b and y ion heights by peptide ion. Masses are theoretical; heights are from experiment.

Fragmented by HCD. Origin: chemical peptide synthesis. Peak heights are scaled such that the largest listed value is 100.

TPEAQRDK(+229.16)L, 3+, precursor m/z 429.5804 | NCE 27
1) 199.108 10.9 b2
2) 380.748 1.8 y4^2
3) 444.777 3.6 y5^2
4) 480.295 43.7 y6^2
5) 489.360 1.8 y2
6) 544.817 100.0 y7^2
7) 593.343 69.1 y8^2

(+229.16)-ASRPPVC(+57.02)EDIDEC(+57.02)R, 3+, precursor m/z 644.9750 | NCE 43
1) 175.119 50.0 y1
2) 272.674 6.0 b3^2
3) 301.207 19.0 b1
4) 321.200 2.4 b4^2
5) 335.150 89.3 y2
6) 369.727 2.4 b5^2
7) 388.239 10.7 b2
8) 419.261 8.3 b6^2
9) 464.192 86.9 y3
10) 544.340 8.3 b3
11) 563.797 13.1 b8^2
12) 579.219 14.3 y4
13) 621.311 100.0 b9^2
14) 646.766 2.4 y10^2
15) 677.853 6.0 b10^2
16) 692.303 42.8 y5
17) 695.292 11.9 y11^2
18) 735.366 59.5 b11^2
19) 799.888 10.7 b12^2
20) 807.330 16.7 y6
21) 879.903 3.6 b13^2
22) 936.373 11.9 y7
23) 1096.403 21.4 y8
24) 1195.472 4.8 y9
25) 1241.615 6.0 b9
26) 1292.525 9.5 y10
27) 1389.577 13.1 y11

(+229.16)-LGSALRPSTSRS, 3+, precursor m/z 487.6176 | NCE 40
1) 106.050 7.0 y1
2) 262.151 5.0 y2
3) 317.661 5.0 y6^2
4) 343.254 17.0 b1
5) 349.183 6.0 y3
6) 400.276 21.0 b2
7) 414.269 26.0 b6^2
8) 450.231 15.0 y4
9) 487.308 54.0 b3
10) 487.773 5.0 y9^2
11) 506.311 3.0 b8^2
12) 537.263 22.0 y5
13) 556.835 7.0 b9^2
14) 558.345 89.0 b4
15) 559.799 11.0 y11^2
16) 600.351 22.0 b10^2
17) 634.315 100.0 y6
18) 671.429 20.0 b5

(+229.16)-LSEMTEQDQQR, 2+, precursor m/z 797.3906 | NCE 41
1) 175.119 84.0 y1
2) 303.178 11.0 y2
3) 343.254 46.0 b1
4) 430.286 23.0 b2
5) 431.236 100.0 y3
6) 546.263 7.0 y4
7) 559.329 55.0 b3
8) 674.322 18.0 y5
9) 690.369 39.0 b4
10) 791.417 27.0 b5
11) 803.364 3.0 y6
12) 904.412 7.0 y7
13) 920.460 21.0 b6
14) 1035.452 13.0 y8
15) 1048.518 9.0 b7
16) 1163.545 18.0 b8
17) 1251.527 22.0 y10

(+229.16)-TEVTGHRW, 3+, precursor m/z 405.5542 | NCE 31
1) 249.632 10.0 y3^2
2) 278.143 8.0 y4^2
3) 328.667 7.0 y5^2
4) 331.218 13.0 b1
5) 361.198 8.0 y2
6) 460.260 100.0 b2
7) 498.257 12.0 y3
8) 505.783 2.0 b7^2
9) 555.279 43.0 y4
10) 559.329 26.0 b3
11) 656.326 29.0 y5
12) 660.377 2.0 b4
13) 717.398 2.0 b5
14) 755.395 1.0 y6